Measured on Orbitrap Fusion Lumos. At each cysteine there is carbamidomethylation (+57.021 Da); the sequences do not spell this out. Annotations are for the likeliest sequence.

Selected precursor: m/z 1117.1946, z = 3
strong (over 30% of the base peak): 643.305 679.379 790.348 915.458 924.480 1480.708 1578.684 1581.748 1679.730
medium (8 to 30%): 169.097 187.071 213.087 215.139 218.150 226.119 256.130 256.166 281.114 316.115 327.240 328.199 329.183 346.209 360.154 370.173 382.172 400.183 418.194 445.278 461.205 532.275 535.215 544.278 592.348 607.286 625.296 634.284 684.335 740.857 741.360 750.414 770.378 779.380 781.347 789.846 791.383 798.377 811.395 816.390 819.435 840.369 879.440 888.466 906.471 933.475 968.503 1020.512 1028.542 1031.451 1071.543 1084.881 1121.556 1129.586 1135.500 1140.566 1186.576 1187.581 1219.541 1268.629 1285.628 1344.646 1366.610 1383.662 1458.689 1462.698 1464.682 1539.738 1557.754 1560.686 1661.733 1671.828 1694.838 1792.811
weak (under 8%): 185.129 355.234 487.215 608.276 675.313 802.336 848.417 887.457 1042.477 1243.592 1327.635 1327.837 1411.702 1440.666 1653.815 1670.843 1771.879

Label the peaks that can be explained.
{"218.15": "y2 +AK", "346.21": "y3 +Q", "445.28": "y4 +V", "592.35": "y5 +F", "679.38": "y6 +S", "750.41": "y7 +A", "1031.45": "y9 +NS[Phospho]", "1219.54": "y11 +TS", "1366.61": "y12 +F", "1578.68": "y14 +PD", "789.85": "y14(2+)", "1679.73": "y15 +T", "840.37": "y15(2+)", "1792.81": "y16 +I", "418.19": "b5", "643.31": "b7 +PQ", "811.40": "b9 +PA", "924.48": "b10 +I", "1071.54": "b11 +F", "1186.58": "b12 +D", "1243.59": "b13 +G", "1344.65": "b14 +T", "1458.69": "b15 +N", "1557.75": "b16 +V", "1670.84": "b17 +I", "1771.88": "b18 +T", "328.20": "y3-H2O", "329.18": "y3-NH3", "819.44": "y8-H3PO4", "933.48": "y9-H3PO4", "1020.51": "y10-H3PO4", "1121.56": "y11-H3PO4", "1268.63": "y12-H3PO4", "1383.66": "y13-H3PO4", "1480.71": "y14-H3PO4", "1560.69": "y14-H2O", "740.86": "y14-H3PO4(2+)", "1581.75": "y15-H3PO4", "1661.73": "y15-H2O", "791.38": "y15-H3PO4(2+)", "1694.84": "y16-H3PO4", "256.13": "b3-H2O", "400.18": "b5-H2O", "625.30": "b7-H2O", "906.47": "b10-H2O", "1440.67": "b15-H2O", "1539.74": "b16-H2O", "1653.82": "b17-NH3", "169.10": "internal-PA", "185.13": "internal-AI", "213.09": "internal-PD", "215.14": "internal-IT", "226.12": "internal-PQ", "360.15": "internal-PDF", "370.17": "internal-SGPQ", "461.21": "internal-TPDF", "544.28": "internal-PAIFD", "741.36": "y14-H3PO4(2+) iso1", "790.35": "y14(2+) iso1", "1187.58": "b12 iso1", "1671.83": "b17 iso1"}

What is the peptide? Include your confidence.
{"ATTSGPQPAIFDGTNVITPDFTSNS[Phospho]ASFVQAK": "secure, 98%"}

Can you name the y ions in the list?
y2, y3, y4, y5, y6, y7, y9, y11, y12, y14, y15 and y16.

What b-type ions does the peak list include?
b5, b7, b9, b10, b11, b12, b13, b14, b15, b16, b17 and b18.

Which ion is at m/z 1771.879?
m/z 1771.879, ion b18, the first 18 residues (ATTSGPQPAIFDGTNVIT), charge 1+.

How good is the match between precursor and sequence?
The computed m/z is 1117.1923; the error is therefore +2.0 ppm.